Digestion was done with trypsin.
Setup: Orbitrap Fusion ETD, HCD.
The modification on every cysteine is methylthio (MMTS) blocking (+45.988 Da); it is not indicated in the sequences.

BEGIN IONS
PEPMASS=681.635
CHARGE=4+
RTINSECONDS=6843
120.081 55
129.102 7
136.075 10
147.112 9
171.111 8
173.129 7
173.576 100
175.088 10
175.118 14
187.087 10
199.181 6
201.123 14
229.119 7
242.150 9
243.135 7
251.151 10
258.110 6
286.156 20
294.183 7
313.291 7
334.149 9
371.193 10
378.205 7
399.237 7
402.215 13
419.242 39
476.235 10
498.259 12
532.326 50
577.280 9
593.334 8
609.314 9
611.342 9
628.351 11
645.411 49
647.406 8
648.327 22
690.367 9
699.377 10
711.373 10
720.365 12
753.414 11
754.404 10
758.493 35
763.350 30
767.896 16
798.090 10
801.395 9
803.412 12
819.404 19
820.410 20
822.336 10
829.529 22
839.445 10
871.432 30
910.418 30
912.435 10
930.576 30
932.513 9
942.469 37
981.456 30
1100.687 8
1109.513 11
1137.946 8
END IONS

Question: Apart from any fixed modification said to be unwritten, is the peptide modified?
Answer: Modifications to report: none.

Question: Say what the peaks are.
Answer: y1 = 175.118; y3 = 419.242; y4 = 532.326; y5 = 645.411; y6 = 758.493; y7 = 829.529; y8 = 930.576; y10 = 1100.687; b2 = 251.151; b5 = 628.351; b6 = 699.377; b8 = 871.432; b9 = 942.469; b14 2+ = 720.365; y3-NH3 = 402.215; b15-H2O 2+ = 767.896; b16-H2O 2+ = 803.412; internal AV = 171.111; internal VT-CO = 173.129; internal VT = 201.123; internal DL = 229.119; internal LAG = 242.150; internal ADLA = 371.193; internal TYL = 378.205; internal PTLAD = 498.259; internal PTLADL = 611.342; imm(F) = 120.081; imm(Y) = 136.075

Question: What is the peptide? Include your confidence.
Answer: {"LHTYLAGDAPTLADLAAVTALLLPFR": 0.99}
Looks chimeric with: VWLYQELQAFDATAEEK (3+), giving y1 = 147.112; b2 = 286.156; b3 = 399.237; y4 = 476.235; y5 = 577.280; b5 = 690.367; y7 = 763.350; b6 = 819.404; y8 = 910.418; y9 = 981.456; y10 = 1109.513